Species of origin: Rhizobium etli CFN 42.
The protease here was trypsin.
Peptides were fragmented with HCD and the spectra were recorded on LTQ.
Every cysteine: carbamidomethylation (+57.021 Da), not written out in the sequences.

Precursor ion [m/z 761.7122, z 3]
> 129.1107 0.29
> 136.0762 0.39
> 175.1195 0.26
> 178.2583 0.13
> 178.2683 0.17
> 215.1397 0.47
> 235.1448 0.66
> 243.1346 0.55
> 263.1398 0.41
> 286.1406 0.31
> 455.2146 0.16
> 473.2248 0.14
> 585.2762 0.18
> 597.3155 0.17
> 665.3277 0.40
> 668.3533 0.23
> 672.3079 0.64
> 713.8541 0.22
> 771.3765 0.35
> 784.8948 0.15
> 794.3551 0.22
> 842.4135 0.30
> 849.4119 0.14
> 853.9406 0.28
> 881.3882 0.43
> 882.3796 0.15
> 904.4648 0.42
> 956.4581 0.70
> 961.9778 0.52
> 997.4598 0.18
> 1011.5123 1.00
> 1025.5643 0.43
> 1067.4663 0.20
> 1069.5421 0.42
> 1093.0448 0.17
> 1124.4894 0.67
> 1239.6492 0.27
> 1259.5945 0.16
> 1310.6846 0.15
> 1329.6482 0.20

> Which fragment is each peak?
y1 = 175.1195; y5 = 585.2762; y6 = 672.3079; y7 = 771.3765; y8 = 842.4135; y9 = 956.4581; y10 = 1069.5421; y12 = 1239.6492; y13 = 1310.6846; y16^2 = 784.8948; y17^2 = 849.4119; b2 = 243.1346; b4 = 473.2248; b4-H2O = 455.2146; a2 = 215.1397

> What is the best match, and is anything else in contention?
IEETLENGSAGLLNAVSGTHDR
Confidence: very strong, 99%
Next best: none close